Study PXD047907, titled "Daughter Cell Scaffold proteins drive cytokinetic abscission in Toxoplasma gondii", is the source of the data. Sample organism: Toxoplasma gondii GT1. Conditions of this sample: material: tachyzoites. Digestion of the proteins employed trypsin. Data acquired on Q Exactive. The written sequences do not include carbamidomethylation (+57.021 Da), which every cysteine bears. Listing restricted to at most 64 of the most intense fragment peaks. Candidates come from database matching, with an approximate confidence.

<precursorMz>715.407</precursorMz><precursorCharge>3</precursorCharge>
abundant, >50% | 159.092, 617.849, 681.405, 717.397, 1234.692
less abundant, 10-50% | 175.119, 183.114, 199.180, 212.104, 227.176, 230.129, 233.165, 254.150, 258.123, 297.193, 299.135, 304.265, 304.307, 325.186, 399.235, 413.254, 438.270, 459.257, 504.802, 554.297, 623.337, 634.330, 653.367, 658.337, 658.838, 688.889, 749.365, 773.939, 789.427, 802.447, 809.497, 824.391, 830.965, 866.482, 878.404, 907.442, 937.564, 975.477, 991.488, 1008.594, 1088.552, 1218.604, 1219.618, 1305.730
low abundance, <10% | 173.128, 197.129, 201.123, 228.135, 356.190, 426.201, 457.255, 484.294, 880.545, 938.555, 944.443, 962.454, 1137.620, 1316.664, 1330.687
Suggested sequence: LLWAGGIGAAPEAGAKPPAGIAR
Probability correct: 99%
Other contenders: nothing close
Modified residues: none | Calculated mass: 2143.1902 Da | Explained intensity: 59% | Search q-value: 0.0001 | Species: Toxoplasma gondii | Neutral mass: 2143.199 Da
Fragment annotation: {"681.405": "y7", "159.092": "imm W", "1234.692": "y13", "617.849": "y13++", "717.397": "y16++", "830.965": "y19++", "199.180": "a2", "866.482": "y20++", "937.564": "y10", "653.367": "y14++", "554.297": "int PEAGAK", "413.254": "b3", "809.497": "y8", "227.176": "b2", "297.193": "int AKP", "175.119": "y1", "399.235": "y4-NH3", "1008.594": "y11", "230.129": "int WA-CO", "802.447": "y18++", "258.123": "int WA", "1305.730": "y14", "504.802": "y11++", "773.939": "y17++", "688.889": "y15++", "484.294": "b4", "426.201": "int PEAGA", "228.135": "int GGI", "880.545": "y9"}